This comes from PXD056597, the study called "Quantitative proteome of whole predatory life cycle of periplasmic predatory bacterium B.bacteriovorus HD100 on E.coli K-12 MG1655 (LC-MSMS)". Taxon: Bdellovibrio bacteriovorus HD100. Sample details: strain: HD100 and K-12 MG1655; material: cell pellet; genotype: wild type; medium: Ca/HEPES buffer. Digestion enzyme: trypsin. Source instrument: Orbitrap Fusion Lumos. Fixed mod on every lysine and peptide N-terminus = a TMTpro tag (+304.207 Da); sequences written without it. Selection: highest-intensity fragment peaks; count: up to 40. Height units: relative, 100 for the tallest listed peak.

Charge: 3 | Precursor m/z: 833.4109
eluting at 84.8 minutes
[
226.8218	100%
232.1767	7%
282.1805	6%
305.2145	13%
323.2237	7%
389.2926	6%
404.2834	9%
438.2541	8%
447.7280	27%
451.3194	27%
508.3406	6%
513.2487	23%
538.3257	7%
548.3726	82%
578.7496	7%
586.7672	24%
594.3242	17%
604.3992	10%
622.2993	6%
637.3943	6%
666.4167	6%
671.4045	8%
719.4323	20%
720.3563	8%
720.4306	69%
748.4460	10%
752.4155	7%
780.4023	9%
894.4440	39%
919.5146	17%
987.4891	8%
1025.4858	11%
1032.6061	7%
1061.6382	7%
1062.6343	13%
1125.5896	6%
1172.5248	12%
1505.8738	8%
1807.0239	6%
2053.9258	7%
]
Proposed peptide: SMAWNMM[Oxidation]YMLGGGAEPK (prob. 98%)
Mods: oxidation on M7
Precursor mass error: -0.6 ppm
Backbone bonds with an ion: 10 of 16
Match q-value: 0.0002
Taxon: Bdellovibrio bacteriovorus
Neutral mass: 2497.211 Da
Stretches of unproven order: S1-A3, Y8-M9, A14-E15
Fragment ions:
y1: 451.3194
y2: 548.3726
y4: 748.4460
y7: 919.5146
y8: 1032.6061
b3: 594.3242
b4: 780.4023
b5: 894.4440
b6: 1025.4858
b7: 1172.5248
cleaved tag: 305.2145